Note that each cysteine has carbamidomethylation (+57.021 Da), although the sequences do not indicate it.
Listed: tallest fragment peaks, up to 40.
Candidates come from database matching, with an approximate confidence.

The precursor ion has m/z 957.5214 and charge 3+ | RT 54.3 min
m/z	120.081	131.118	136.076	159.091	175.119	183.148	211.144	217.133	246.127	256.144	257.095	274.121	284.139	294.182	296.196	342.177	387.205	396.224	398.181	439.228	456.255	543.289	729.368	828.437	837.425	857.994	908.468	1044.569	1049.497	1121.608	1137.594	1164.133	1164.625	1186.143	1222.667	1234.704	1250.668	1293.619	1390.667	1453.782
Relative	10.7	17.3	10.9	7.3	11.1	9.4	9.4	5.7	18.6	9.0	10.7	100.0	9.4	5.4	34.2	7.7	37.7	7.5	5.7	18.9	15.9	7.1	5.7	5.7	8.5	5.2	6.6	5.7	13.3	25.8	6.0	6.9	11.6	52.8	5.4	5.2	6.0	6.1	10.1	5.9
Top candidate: LCLIPWNTGTPQRVLPPVVWSPPSR (high)
Mods: only the fixed ones; Elemental formula: C133H208N36O33S; Calculated mass: 2869.5425 Da; Precursor error: -0.1 ppm; Matched intensity: 77%
Assignments: 159.091 -> imm W, 175.119 -> y1, 183.148 -> int(IP-28), 211.144 -> int(IP), 246.127 -> a2, 256.144 -> int(PW-28), 274.121 -> b2, 284.139 -> int(PW), 294.182 -> int(PPV), 296.196 -> int(PVV), 342.177 -> y3-17, 387.205 -> b3, 398.181 -> int(PWN), 439.228 -> y4-17, 456.255 -> y4, 543.289 -> y5, 729.368 -> y6, 828.437 -> y7, 857.994 -> y15^2+, 1044.569 -> y19^2+, 1121.608 -> y10, 1137.594 -> y20^2+, 1164.625 -> b20^2+, 1186.143 -> y21^2+, 1234.704 -> y11

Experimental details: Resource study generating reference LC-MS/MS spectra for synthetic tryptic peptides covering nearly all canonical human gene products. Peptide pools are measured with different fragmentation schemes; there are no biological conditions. Conditions of this sample: run type: standard. Fragmentation mode: HCD. No biological sample was used; the peptides were synthesised.